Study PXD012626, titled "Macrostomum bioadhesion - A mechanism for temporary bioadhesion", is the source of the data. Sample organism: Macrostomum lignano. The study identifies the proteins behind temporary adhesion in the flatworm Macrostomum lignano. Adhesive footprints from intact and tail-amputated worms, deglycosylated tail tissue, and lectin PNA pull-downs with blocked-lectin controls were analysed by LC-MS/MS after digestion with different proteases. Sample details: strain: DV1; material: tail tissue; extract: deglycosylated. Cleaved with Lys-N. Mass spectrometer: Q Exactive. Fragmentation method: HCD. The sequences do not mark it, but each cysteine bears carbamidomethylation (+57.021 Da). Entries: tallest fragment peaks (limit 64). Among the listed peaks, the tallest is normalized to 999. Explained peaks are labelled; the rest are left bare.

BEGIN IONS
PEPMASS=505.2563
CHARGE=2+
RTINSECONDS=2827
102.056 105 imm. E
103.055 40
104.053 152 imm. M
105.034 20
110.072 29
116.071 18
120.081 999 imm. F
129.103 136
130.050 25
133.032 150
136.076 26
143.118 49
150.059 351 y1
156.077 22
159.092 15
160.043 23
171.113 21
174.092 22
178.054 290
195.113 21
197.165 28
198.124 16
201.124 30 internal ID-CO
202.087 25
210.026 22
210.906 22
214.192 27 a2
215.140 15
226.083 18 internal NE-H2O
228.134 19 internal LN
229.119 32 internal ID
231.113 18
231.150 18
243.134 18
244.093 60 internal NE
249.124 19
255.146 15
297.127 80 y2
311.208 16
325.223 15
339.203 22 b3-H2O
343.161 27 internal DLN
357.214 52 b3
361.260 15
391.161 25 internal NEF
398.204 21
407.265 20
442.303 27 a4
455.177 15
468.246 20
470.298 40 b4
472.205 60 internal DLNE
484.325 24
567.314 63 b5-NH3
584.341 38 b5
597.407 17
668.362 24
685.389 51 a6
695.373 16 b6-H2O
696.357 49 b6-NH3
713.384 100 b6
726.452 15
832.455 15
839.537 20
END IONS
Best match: KIDLNEFM
Estimated probability: 99%
Calculated monoisotopic mass: 1008.4950 Da
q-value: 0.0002
Observed mass: 1008.498 Da
Order not fixed by the main ion series: K1-D3